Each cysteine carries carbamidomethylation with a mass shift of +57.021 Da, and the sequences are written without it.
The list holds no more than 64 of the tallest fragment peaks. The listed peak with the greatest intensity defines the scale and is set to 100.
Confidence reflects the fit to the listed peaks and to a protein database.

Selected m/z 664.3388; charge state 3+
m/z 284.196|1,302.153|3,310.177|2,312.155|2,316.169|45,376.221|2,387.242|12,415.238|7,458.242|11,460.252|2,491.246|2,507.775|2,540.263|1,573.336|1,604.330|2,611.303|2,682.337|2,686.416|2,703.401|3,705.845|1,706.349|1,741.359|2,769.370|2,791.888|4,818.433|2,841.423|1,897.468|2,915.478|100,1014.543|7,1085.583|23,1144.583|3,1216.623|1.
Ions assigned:
310.177,b3
705.845,y12++
706.349,y12++ 13C
741.359,y13++
791.888,y14++
841.423,y15++
Best candidate: [Gln->pyro-Glu]-QVVVTASMDDLHFHAPIK, uncertain
Measured neutral mass: 1989.995 Da

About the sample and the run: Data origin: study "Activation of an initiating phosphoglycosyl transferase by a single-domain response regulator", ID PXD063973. The sample analysed here came from Myxococcus xanthus DK 1622. The sample: strain: DK1622 background; material: cells. Proteins were cut into peptides with trypsin. The measurements used Orbitrap Exploris 480 as the mass spectrometer and HCD for fragmentation.